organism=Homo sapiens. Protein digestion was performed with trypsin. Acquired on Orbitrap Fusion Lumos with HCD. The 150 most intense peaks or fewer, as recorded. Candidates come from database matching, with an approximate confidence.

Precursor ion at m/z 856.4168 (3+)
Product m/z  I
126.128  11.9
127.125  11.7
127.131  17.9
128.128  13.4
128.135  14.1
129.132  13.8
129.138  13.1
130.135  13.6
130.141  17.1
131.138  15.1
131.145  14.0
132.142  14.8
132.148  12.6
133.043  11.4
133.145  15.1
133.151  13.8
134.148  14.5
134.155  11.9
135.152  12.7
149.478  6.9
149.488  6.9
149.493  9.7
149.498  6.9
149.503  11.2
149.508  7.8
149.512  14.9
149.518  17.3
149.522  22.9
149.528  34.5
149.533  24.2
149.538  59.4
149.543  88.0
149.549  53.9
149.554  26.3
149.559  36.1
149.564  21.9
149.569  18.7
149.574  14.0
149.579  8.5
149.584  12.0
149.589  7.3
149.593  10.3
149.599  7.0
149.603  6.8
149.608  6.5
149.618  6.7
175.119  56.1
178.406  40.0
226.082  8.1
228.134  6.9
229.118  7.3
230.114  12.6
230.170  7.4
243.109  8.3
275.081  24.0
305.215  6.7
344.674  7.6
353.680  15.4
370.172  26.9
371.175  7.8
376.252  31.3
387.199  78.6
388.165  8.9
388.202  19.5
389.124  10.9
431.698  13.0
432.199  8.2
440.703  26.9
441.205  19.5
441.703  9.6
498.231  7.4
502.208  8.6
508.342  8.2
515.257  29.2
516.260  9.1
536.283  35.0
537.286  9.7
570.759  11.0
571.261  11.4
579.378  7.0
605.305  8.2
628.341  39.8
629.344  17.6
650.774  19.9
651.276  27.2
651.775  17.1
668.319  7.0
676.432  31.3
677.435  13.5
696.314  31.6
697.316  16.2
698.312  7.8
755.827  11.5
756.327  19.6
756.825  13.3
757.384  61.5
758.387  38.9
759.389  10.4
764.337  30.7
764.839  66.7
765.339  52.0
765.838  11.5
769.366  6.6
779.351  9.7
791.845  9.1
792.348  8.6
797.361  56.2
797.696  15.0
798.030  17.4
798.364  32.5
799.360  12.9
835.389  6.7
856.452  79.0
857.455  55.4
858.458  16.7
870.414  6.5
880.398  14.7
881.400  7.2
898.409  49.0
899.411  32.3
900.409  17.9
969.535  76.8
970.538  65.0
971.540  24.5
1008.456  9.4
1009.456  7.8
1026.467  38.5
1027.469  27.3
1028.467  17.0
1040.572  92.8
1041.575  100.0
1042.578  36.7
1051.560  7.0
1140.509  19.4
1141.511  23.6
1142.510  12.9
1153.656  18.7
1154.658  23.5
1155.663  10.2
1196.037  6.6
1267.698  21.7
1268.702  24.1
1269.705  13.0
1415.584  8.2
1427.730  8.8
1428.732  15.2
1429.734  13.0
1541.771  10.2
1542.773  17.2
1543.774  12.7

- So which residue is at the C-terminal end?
  Arginine, i.e. R.

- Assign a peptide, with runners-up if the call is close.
  - [+304.2071]-AC[+57.0215]C[+57.0215]TTQNC[+57.0215]NLALVELQPDR	99%

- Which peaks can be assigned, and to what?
  m/z 1041.575: y9 isotope
m/z 1040.572: y9
m/z 387.199: y3
m/z 969.535: y8
m/z 970.538: y8 isotope
m/z 757.384: y6
m/z 797.361: b4
m/z 175.119: y1
m/z 898.409: b5
m/z 628.341: y5
m/z 758.387: y6 isotope
m/z 1026.467: b6
m/z 1042.578: y9 2nd isotope
m/z 536.283: b2
m/z 798.364: b4 isotope
m/z 899.411: b5 isotope
m/z 696.314: b3
m/z 376.252: b1
m/z 515.257: y4
m/z 1027.469: b6 isotope
m/z 370.172: y3-NH3
m/z 971.540: y8 2nd isotope
m/z 1268.702: y11 isotope
m/z 1141.511: b7 isotope
m/z 1154.658: y10 isotope
m/z 1267.698: y11
m/z 388.202: y3 isotope
m/z 1140.509: b7
m/z 1153.656: y10
m/z 127.131: tag reporter
m/z 900.409: b5 2nd isotope
m/z 629.344: y5 isotope
m/z 1542.773: y13 isotope
m/z 130.141: tag reporter
m/z 1028.467: b6 2nd isotope
m/z 697.316: b3 isotope
m/z 1428.732: y12 isotope
m/z 131.138: tag reporter
m/z 133.145: tag reporter
m/z 132.142: tag reporter
m/z 880.398: b5-H2O
m/z 134.148: tag reporter
m/z 128.135: tag reporter
m/z 131.145: tag reporter
m/z 129.132: tag reporter
m/z 133.151: tag reporter
m/z 130.135: tag reporter
m/z 128.128: tag reporter
m/z 129.138: tag reporter
m/z 1429.734: y12 2nd isotope
m/z 1269.705: y11 2nd isotope
m/z 799.360: b4 2nd isotope
m/z 1142.510: b7 2nd isotope
m/z 1543.774: y13 2nd isotope
m/z 135.152: tag reporter
m/z 132.148: tag reporter
m/z 126.128: tag reporter
m/z 134.155: tag reporter
m/z 127.125: tag reporter
m/z 133.043: imm C(cam)
m/z 389.124: internal-NC[+57.0215]N
m/z 759.389: y6 2nd isotope
m/z 1155.663: y10 2nd isotope
m/z 1541.771: y13
m/z 779.351: b4-H2O
m/z 537.286: b2 isotope
m/z 1008.456: b6-H2O
m/z 516.260: y4 isotope
m/z 388.165: internal-C[+57.0215]NL
m/z 1427.730: y12
m/z 502.208: internal-NC[+57.0215]NL
m/z 371.175: y3-NH3 isotope
m/z 1009.456: b6-H2O isotope
m/z 498.231: y4-NH3
m/z 881.400: b5-H2O isotope
m/z 668.319: a3
m/z 305.215: cleaved tag
m/z 769.366: a4
m/z 870.414: a5

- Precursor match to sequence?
  Theoretical m/z 856.4160; mass error +0.9 ppm.

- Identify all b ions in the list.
  b1, b2, b3, b4, b5, b6 and b7.